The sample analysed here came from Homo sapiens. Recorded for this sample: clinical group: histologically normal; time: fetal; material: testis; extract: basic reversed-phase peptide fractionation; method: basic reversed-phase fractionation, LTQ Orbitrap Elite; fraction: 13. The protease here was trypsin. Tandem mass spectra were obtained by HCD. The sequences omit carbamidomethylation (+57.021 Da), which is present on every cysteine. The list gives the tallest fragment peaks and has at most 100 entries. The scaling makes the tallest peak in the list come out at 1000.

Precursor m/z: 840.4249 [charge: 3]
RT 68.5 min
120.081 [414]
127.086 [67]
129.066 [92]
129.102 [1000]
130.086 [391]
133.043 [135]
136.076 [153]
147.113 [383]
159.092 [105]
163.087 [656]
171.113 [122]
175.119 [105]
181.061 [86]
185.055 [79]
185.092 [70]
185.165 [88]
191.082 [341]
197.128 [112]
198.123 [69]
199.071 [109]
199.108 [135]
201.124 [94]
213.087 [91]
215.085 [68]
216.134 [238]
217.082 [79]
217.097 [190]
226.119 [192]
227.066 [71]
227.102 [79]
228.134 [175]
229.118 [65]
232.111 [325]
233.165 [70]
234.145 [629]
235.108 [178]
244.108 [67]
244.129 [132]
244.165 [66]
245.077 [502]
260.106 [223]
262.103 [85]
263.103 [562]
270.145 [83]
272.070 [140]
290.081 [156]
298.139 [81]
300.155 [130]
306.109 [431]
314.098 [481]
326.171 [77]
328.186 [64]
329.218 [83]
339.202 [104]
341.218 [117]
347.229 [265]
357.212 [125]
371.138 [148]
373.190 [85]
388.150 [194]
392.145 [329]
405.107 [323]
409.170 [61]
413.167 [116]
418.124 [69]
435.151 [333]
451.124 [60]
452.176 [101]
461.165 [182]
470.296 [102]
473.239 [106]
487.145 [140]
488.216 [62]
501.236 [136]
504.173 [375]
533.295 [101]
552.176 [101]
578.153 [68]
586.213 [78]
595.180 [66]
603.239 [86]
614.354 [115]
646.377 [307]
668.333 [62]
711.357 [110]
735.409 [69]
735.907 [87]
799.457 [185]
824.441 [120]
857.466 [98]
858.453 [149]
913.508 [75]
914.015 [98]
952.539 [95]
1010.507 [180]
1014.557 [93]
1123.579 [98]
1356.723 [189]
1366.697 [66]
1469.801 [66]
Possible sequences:
1. [+43.0058]-FDECVLDKLGWVRPDLGELSK (confidence 99%)
Chemical formula: C112H175N29O35S
Mass error: +0.1 ppm
Share of listed intensity explained: 49%
Cleavages seen: 15 of 20
From protein: NADH dehydrogenase [ubiquinone] 1 alpha subcomplex subunit 8 (NDUFA8, P51970)
Protein's organism: Homo sapiens
Marked peaks:
- 147.113: y1 +K
- 234.145: y2 +S
- 347.229: y3 +L
- 533.295: y5 +GE
- 646.377: y6 +L
- 858.453: y8 +PD
- 1014.557: y9 +R
- 1356.723: y12 +GWV
- 1469.801: y13 +L
- 735.409: y13^2
- 799.457: y14^2 +K
- 913.508: y16^2 +LD
- 191.082: b1 +[+43.0058]-F
- 306.109: b2 +D
- 435.151: b3 +E
- 595.180: b4 +C
- 129.102: y1-H2O
- 130.086: y1-NH3
- 216.134: y2-H2O
- 329.218: y3-H2O
- 163.087: a1
- 300.155: internal LGE
- 326.171: internal PDL
- 328.186: internal VLD
- 357.212: internal LDK
- 373.190: internal CVL
- 405.107: internal DEC
- 470.296: internal LDKL
- 488.216: internal CVLD
- 504.173: internal DECV
- 120.081: F immonium
- 133.043: C(cam) immonium
- 159.092: W immonium
- 735.907: y13^2 isotope
- 914.015: y16^2 isotope